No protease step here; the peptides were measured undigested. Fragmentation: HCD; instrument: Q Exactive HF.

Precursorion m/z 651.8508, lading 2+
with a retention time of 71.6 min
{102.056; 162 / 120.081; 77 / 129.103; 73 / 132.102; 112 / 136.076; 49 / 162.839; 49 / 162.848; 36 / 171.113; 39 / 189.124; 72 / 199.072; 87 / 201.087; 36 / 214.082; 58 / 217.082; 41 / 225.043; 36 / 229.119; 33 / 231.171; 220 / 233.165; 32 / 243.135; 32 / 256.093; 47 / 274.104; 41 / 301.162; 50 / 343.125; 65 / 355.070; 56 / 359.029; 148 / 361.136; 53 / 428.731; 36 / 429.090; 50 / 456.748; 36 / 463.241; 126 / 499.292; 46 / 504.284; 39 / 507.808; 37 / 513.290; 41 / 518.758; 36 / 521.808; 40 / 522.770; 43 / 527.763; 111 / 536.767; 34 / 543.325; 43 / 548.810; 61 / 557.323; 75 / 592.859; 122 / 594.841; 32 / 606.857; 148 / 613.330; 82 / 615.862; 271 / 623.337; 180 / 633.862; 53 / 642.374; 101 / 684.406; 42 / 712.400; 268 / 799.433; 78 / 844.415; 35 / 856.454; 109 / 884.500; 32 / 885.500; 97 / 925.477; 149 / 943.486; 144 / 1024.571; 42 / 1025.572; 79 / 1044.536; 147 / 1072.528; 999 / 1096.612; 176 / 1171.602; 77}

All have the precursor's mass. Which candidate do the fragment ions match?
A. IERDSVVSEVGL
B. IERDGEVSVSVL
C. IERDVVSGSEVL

Option C, IERDVVSGSEVL. How many b and y ions match? 5 for A, 6 for B and 12 for C.

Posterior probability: 99%
Peak labels:
mz,ion
132.10,y1
231.17,y2
243.14,b2
613.33,b5
712.40,b6
799.43,b7
856.45,b8
428.73,b8²⁺
943.49,b9
1072.53,b10
536.77,b10²⁺
1171.60,b11
925.48,b9-H2O
463.24,b9-H2O²⁺
527.76,b10-H2O²⁺
684.41,a6
1044.54,a10
199.07,int(SE-H2O)
217.08,int(SE)
229.12,int(EV)
256.09,int(GSE-H2O)
274.10,int(GSE)
361.14,int(SGSE)
102.06,immonium E